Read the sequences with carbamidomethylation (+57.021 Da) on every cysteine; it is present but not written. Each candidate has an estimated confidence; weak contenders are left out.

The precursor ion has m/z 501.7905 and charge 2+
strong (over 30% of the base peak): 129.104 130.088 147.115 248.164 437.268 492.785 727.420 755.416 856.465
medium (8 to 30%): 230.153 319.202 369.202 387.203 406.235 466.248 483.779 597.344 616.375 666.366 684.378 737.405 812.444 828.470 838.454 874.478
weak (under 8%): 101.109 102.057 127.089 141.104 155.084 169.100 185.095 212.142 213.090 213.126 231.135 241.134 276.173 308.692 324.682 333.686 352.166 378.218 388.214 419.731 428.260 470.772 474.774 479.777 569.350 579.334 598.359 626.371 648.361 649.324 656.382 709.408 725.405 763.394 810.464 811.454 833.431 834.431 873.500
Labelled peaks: 147.115 [y1 +K], 248.164 [y2 +T], 319.202 [y3 +A], 406.235 [y4 +S], 616.375 [y6 +PL], 308.692 [y6^2+], 437.268 [y8^2+ +TR], 387.203 [b3 +ETR], 597.344 [b5 +PL], 684.378 [b6 +S], 755.416 [b7 +A], 856.465 [b8 +T], 129.104 [y1-H2O], 130.088 [y1-NH3], 230.153 [y2-H2O], 231.135 [y2-NH3], 598.359 [y6-H2O], 428.260 [y8-H2O^2+], 213.090 [b2-H2O], 466.248 [b4-H2O], 579.334 [b5-H2O], 666.366 [b6-H2O], 333.686 [b6-H2O^2+], 737.405 [b7-H2O], 838.454 [b8-H2O], 419.731 [b8-H2O^2+], 102.057 [a1], 569.350 [a5], 656.382 [a6], 727.420 [a7], 828.470 [a8], 492.785 [prec-H2O^2+], 101.109 [immonium K]
First choice: ETRPLSATK
Certainty: 99%
Modifications: none; Calculated mass: 1001.5506 Da; Cleavages seen: 6 of 8; Precursor neutral mass: 1001.566 Da; Specificity: one end was not made by the enzyme

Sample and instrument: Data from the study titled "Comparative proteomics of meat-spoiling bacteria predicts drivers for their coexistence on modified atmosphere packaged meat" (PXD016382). The sample: material: bacterial cells; medium: meat simulation medium; time: exponential growth phase. Digestion: trypsin. Run on Q Exactive HF-X, fragmented with HCD.